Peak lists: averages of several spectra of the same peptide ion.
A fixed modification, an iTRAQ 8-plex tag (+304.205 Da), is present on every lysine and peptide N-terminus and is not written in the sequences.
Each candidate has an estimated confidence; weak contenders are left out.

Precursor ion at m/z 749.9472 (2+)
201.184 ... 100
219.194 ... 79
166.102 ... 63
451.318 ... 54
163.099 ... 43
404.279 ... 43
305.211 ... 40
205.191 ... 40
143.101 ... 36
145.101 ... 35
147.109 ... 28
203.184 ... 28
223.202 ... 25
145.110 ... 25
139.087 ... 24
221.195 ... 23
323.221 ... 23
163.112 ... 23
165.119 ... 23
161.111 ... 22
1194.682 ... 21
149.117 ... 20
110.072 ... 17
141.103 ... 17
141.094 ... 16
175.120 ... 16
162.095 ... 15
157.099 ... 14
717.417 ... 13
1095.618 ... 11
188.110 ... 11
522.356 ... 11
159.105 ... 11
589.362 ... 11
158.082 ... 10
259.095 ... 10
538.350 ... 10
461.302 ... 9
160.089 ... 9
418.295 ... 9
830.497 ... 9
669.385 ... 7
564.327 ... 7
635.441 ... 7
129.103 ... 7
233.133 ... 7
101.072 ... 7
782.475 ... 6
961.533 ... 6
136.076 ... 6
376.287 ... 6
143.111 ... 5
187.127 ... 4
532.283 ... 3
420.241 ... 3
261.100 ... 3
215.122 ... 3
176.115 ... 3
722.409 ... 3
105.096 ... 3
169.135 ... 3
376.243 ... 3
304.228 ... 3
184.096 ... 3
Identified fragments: 451.318 (y1), 538.350 (y2), 669.385 (y3), 782.475 (y4), 1095.618 (y7), 404.279 (b1), 461.302 (b2), 589.362 (b3), 717.417 (b4), 830.497 (b5), 961.533 (b6), 376.287 (a1), 101.072 (immonium Q), 305.211 (cleaved tag)
Possible identities: {"VGQQLMSK": "confident, 99%"}
Formula: C51[13C]14H115N17[15N]2O18S
Explained intensity: 20%
Cleavages seen: 7 of 7
Protein: Protein ElaA (elaA, P0AEH3)
Order not shown by the fragments: none

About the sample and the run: Origin (species): Escherichia coli. The technique used to fragment the peptides was HCD.